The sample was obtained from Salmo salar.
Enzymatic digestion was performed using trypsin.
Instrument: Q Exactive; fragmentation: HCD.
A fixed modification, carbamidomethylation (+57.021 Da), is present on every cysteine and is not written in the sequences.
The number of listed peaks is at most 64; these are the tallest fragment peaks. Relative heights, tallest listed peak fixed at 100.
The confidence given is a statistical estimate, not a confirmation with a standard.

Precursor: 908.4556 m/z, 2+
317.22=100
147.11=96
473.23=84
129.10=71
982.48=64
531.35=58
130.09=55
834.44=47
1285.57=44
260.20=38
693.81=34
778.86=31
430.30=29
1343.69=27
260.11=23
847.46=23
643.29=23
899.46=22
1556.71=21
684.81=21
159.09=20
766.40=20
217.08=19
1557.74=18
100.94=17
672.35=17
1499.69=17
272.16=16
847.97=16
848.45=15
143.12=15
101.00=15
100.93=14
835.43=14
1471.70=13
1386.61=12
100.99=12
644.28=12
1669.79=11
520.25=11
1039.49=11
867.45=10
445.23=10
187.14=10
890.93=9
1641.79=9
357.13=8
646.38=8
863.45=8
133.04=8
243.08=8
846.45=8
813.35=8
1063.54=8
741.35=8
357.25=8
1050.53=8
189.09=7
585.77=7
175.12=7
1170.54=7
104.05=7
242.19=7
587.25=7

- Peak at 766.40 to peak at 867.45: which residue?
  Delta = 101.05; match: threonine (T) (residue mass 101.05).

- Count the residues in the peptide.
  It has 17 residues.

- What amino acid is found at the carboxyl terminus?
  That is lysine (K).

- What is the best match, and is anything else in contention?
  VCGRPPVTDGMDTLGLK (99%)

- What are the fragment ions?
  {"104.05": "immonium M", "129.10": "y1-H2O", "130.09": "y1-NH3", "133.04": "immonium C(cam)", "147.11": "y1", "189.09": "internal TD-CO", "217.08": "internal TD", "242.19": "y2-H2O", "260.11": "b2", "260.20": "y2", "272.16": "internal TLG", "317.22": "y3", "430.30": "y4", "445.23": "a4", "473.23": "b4", "520.25": "b10++", "531.35": "y5", "585.77": "b11++", "643.29": "b12++", "646.38": "y6", "672.35": "y13++", "684.81": "b13-H2O++", "693.81": "b13++", "741.35": "b14-H2O++", "766.40": "b7", "778.86": "b15++", "834.44": "y8", "867.45": "b8", "899.46": "precursor-H2O++", "982.48": "b9", "1039.49": "b10", "1170.54": "b11", "1285.57": "b12", "1343.69": "y13", "1386.61": "b13", "1471.70": "a14", "1499.69": "b14", "1556.71": "b15", "1669.79": "b16"}

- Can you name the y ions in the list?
  y1, y2, y3, y4, y5, y6, y8 and y13.